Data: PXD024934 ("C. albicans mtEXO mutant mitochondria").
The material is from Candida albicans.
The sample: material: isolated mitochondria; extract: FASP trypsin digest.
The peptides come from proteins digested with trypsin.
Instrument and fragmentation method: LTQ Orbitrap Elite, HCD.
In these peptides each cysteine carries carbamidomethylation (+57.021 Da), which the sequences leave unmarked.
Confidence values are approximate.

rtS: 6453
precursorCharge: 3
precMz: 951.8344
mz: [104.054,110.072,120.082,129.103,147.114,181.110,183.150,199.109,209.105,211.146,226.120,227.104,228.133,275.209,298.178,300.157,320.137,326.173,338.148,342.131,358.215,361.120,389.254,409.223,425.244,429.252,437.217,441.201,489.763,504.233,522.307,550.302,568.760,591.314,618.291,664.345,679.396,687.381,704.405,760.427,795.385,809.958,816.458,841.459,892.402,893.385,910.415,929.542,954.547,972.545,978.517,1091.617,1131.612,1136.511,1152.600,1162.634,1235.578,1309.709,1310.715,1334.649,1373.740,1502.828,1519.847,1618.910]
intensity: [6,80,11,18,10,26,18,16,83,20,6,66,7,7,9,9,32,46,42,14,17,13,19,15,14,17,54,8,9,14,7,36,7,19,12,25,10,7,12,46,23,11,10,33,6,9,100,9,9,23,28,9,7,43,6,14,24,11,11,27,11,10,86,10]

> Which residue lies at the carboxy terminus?
Residue: lysine (K).

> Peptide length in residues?
A total of 25 residues.

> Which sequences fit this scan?
HAEVINMDPEVVPLFAIHHISDNKK (99%)

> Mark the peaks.
147.11  y1
275.21  y2
389.25  y3
591.31  y5
841.46  y7
978.52  y8
489.76  y8 2+
1162.63  y10
1309.71  y11
1519.85  y13
760.43  y13 2+
1618.91  y14
809.96  y14 2+
972.55  y17 2+
1152.60  y20 2+
209.11  b2
338.15  b3
437.22  b4
550.30  b5
664.35  b6
795.39  b7
910.42  b8
504.23  b9 2+
1136.51  b10
568.76  b10 2+
1235.58  b11
618.29  b11 2+
1334.65  b12
129.10  y1-H2O
1502.83  y13-NH3
320.14  b3-H2O
892.40  b8-H2O
893.39  b8-NH3
181.11  a2
409.22  a4
522.31  a5
183.15  int PL-CO
199.11  int PE-CO
211.15  int PL
227.10  int PE
228.13  int IN
300.16  int AEV
326.17  int PEV
342.13  int DPE
358.22  int PLF
361.12  int NMD
425.24  int PEVV
429.25  int PLFA
441.20  int DPEV
679.40  int PLFAIH
104.05  M immonium
110.07  H immonium
120.08  F immonium
1310.72  y11 M+1

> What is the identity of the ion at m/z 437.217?
Ion b4 is the peak at m/z 437.217: the first 4 residues (HAEV), charge 1+.

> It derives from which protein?
protein disulfide-isomerase (PDI1, A0A1D8PR99), residues 321 to 345.

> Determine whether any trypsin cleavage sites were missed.
1; cleavage was missed after K24.

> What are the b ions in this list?
b2, b3, b4, b5, b6, b7, b8, b9, b10, b11 and b12.